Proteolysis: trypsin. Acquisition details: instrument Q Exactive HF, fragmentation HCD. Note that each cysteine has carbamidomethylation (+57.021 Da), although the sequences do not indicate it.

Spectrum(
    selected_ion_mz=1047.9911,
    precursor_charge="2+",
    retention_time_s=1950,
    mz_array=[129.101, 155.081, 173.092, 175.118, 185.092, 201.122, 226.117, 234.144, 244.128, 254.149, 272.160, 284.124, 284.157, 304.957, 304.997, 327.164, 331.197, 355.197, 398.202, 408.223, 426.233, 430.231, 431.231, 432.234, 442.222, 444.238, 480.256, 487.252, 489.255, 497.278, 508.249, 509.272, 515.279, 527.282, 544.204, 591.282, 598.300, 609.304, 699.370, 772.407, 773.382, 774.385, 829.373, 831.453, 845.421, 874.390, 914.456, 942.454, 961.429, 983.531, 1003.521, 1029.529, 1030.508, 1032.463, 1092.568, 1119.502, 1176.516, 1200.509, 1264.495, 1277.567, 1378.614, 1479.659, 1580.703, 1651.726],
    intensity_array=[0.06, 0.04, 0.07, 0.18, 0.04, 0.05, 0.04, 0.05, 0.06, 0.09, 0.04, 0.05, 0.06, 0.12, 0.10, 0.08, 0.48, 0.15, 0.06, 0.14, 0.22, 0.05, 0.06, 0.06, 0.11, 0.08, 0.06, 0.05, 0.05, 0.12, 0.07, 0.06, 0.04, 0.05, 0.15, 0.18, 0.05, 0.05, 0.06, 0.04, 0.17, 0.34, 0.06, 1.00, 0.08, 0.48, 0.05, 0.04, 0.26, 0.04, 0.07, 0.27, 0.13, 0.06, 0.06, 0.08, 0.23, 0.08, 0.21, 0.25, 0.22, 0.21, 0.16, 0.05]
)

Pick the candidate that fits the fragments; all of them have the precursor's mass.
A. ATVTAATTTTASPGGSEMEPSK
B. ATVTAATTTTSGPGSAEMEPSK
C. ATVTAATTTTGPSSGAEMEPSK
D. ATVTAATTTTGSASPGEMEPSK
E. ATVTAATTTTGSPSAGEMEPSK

D, ATVTAATTTTGSASPGEMEPSK.

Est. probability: 0.99
Identified fragments: 129.101 -> y1-H2O | 155.081 -> b2-H2O | 173.092 -> b2 | 185.092 -> internal SP | 201.122 -> internal TV | 226.117 -> internal TAA-H2O | 234.144 -> y2 | 244.128 -> internal TAA | 254.149 -> b3-H2O | 272.160 -> b3 | 284.124 -> internal PGE | 331.197 -> y3 | 355.197 -> b4-H2O | 426.233 -> b5-H2O | 442.222 -> y4-H2O | 444.238 -> b5 | 497.278 -> b6-H2O | 515.279 -> b6 | 544.204 -> internal PGEME | 591.282 -> y5 | 699.370 -> b8-H2O | 874.390 -> y8 | 961.429 -> y9 | 1032.463 -> y10 | 1119.502 -> y11 | 1176.516 -> y12 | 1277.567 -> y13 | 1378.614 -> y14 | 1479.659 -> y15 | 1580.703 -> y16 | 1651.726 -> y17